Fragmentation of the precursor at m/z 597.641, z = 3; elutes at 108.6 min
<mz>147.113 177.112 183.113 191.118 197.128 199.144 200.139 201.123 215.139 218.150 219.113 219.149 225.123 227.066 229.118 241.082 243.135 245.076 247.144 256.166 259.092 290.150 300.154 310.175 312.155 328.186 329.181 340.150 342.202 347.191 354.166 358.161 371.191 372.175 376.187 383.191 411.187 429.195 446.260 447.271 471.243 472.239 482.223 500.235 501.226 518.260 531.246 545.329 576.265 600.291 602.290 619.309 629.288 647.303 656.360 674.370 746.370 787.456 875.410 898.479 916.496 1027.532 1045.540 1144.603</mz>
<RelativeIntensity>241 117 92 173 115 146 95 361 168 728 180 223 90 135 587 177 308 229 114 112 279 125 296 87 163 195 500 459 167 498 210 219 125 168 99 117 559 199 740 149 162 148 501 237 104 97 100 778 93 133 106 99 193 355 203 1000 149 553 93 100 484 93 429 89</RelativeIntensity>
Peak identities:
* 674.37 = y6
* 545.33 = y5
* 446.26 = y4
* 218.15 = y2
* 229.12 = int. DL
* 411.19 = b4-18
* 787.46 = y7
* 482.22 = b5-18
* 329.18 = y3-18
* 347.19 = y3
* 916.50 = y8
* 340.15 = b3-18
* 1045.54 = y9
* 201.12 = y2-17
* 647.30 = b6
* 243.14 = int. EL
* 300.15 = int. DLA
* 259.09 = int. EE
* 147.11 = y1
* 500.24 = b5
* 245.08 = b2
* 219.15 = int. FV-28
* 358.16 = b3
* 354.17 = int. EEL-18
* 656.36 = y6-18
* 429.20 = b4
* 328.19 = int. EVV
* 629.29 = b6-18
* 219.11 = int. AF
* 241.08 = int. EE-18
* 191.12 = int. AF-28
* 372.18 = int. EEL
* 215.14 = int. EL-28
* 342.20 = int. LEV
* 471.24 = int. VEEL
* 746.37 = b7
* 472.24 = a5
* 199.14 = int. VV
* 227.07 = b2-18
* 290.15 = int. AAF
* 371.19 = int. DLAA
* 247.14 = int. FV
* 256.17 = int. LAA
* 898.48 = y8-18
* 619.31 = a6
* 376.19 = int. FVE
* 200.14 = y2-18
* 875.41 = b8
* 1027.53 = y9-18
* 225.12 = int. EL-18
* 1144.60 = y10
* 310.18 = int. EVV-18
Rank 1: EDLAAFVEELEVVEAK, probability 0.99
PTMs: none; Formula: C80H127N17O29; Intensity explained: 91%; Bonds covered: 14 of 15; From protein: DNA topoisomerase 2-alpha (Top2a, P41516); Organism: Rattus norvegicus; Neutral mass: 1789.901 Da; Order taken from the database: E1-D2

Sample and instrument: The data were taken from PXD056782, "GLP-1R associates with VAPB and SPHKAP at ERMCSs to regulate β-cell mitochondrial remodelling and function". Taxonomy: Rattus norvegicus. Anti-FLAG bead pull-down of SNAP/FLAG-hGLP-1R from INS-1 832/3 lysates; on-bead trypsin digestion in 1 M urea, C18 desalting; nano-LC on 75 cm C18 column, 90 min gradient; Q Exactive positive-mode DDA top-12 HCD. Recorded for this sample: material: beta cell line (insulinoma cells); extract: anti-FLAG co-immunoprecipitate, on-bead tryptic digest. Enzyme used for proteolysis: trypsin. Setup: Q Exactive, HCD.